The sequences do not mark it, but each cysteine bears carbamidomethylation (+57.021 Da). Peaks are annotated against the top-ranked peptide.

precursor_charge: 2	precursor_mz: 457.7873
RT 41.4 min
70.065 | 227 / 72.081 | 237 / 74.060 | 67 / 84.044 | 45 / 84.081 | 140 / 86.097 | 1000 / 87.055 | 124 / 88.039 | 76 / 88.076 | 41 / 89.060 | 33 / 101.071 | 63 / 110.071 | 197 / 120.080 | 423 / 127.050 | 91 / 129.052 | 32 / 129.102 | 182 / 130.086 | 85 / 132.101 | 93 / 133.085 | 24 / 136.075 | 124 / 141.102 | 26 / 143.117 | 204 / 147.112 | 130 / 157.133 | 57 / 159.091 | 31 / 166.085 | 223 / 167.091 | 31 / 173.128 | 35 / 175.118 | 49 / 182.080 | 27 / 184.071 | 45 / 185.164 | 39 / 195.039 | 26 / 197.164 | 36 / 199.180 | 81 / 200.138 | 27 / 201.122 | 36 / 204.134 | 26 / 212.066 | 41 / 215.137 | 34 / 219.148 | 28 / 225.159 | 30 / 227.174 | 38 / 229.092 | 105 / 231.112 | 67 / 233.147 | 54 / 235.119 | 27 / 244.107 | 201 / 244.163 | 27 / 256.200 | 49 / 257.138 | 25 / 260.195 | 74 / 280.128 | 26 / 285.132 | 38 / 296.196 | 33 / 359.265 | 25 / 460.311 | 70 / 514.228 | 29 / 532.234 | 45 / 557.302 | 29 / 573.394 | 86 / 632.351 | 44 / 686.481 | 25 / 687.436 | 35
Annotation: 147.112 (y_1), 260.195 (y_2), 359.265 (y_3), 460.311 (y_4), 573.394 (y_5), 686.481 (y_6), 229.092 (b_2), 129.102 (y_1-H2O), 130.086 (y_1-NH3), 212.066 (b_2-NH3), 87.055 (a_1), 72.081 (imm(V)), 74.060 (imm(T)), 84.081 (imm(K-NH3)), 86.097 (imm(L/I))
Peptide candidates:
1. NNILTVLK: fairly confident
Calculated monoisotopic mass: 913.5597 Da
Share of listed intensity explained: 42%
Bonds covered: 6 of 7
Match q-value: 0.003
Precursor neutral mass: 913.560 Da
Order taken from the database: none

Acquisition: The sample: material: lung. Protease: trypsin. Precursor fragmentation: HCD.